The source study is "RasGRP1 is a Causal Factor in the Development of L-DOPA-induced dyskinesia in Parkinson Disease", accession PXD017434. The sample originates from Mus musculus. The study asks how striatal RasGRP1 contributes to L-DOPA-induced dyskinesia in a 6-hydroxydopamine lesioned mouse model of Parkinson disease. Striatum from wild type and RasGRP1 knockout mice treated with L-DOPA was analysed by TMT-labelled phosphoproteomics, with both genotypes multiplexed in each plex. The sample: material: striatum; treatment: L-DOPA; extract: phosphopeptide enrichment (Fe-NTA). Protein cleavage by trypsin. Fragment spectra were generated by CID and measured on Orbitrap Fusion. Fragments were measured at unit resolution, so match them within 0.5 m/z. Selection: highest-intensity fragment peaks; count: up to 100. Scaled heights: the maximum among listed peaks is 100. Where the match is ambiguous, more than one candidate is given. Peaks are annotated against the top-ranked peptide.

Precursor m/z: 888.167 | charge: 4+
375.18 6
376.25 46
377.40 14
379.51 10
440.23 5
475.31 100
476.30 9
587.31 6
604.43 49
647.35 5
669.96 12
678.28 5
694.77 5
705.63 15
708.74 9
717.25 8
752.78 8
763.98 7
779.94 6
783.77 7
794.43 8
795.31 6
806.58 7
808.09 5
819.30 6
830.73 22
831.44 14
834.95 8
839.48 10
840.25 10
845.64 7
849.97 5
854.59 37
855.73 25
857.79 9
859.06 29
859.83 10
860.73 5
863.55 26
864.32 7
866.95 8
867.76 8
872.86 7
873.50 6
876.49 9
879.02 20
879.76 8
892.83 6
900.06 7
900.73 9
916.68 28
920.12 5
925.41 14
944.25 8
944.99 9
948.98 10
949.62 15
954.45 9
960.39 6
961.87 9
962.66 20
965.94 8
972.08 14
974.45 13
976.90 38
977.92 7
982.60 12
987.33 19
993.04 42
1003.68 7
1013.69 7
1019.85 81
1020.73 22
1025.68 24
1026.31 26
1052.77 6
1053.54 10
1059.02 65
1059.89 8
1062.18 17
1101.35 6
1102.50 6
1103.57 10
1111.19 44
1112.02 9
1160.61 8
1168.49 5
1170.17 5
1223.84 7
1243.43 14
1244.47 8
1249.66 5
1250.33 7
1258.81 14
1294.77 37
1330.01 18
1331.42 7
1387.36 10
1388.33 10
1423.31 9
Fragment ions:
376.25,y1
475.31,y2
604.43,y3
705.63,y4
962.66,y7
845.64,b7
974.45,b8
1103.57,b9
1160.61,b10
1111.19,b16++
1223.84,b18++
1294.77,b20++
1423.31,b23++
873.50,y6-H2O
1062.18,b16-H3PO4++
1330.01,b21++ or y11
377.40,y1 iso1
476.30,y2 iso1
Hits:
#1 (+229.16)-AEGAGTEEEGT(+79.97)PK(+229.16)ES(+79.97)EPQAAADATEVK(+229.16): very likely, 95%
Modifications: a TMT 6/10/11-plex tag on the N-terminus, phosphorylation on T11, a TMT 6/10/11-plex tag on K13, phosphorylation on S15 and a TMT 6/10/11-plex tag on K27 | Chemical formula: C134[13C]12H238N33[15N]3O61P2 | Cleavages seen: 11 of 26 | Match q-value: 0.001 | Organism: Mus musculus